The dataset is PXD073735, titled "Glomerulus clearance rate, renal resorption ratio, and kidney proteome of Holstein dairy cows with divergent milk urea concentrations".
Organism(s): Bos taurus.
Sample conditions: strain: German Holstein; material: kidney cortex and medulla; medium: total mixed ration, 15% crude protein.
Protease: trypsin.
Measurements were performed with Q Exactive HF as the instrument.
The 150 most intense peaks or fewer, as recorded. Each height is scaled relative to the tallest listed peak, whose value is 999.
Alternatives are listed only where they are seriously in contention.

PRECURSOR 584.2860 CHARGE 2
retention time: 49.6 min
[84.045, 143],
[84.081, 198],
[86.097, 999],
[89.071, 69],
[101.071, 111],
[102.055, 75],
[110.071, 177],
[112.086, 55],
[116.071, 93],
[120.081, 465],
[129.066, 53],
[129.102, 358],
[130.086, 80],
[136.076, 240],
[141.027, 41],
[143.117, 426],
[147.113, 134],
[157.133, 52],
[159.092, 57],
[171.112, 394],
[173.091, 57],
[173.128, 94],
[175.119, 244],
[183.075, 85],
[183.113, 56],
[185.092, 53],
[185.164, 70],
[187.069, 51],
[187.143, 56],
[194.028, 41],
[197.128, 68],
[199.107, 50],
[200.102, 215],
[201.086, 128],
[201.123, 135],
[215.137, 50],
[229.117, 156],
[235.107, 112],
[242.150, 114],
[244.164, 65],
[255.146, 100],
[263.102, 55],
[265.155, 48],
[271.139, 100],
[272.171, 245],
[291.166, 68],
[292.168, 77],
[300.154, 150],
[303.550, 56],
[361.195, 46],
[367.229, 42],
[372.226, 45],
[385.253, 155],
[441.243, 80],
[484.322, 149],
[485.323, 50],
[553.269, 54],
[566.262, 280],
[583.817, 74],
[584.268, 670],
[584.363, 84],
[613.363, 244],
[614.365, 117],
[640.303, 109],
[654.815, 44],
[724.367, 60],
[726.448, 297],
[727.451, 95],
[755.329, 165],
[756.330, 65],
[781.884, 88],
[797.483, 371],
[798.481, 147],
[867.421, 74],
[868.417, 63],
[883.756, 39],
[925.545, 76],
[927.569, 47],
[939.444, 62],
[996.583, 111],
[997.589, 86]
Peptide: LDALDSFGSSR
Assignment confidence: high, 99%
Could also be: none close
Modified residues: none
Calculated monoisotopic mass: 1166.5568 Da
Explained intensity: 24%
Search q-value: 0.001
Source protein: Zinc finger CCCH-type containing 7B (ZC3H7B, E1BIU4)
Protein's organism: Bos taurus
Peak labels: 86.097: imm. L/I | 112.086: imm. R-NH3 | 120.081: imm. F | 175.119: y1 | 201.123: a2 | 229.117: b2 | 300.154: b3 | 553.269: y5 | 640.303: y6 | 755.329: y7 | 756.330: y7 M+1 | 939.444: y9
Further peaks fit a co-eluting peptide: AVAQALEVIPR, 2+, precursor 583.85. Ions: 171.112: b2 | 242.150: b3 | 272.171: y2 | 385.253: y3 | 441.243: b5 | 484.322: y4 | 613.363: y5 | 726.448: y6 | 797.483: y7 | 925.545: y8 | 996.583: y9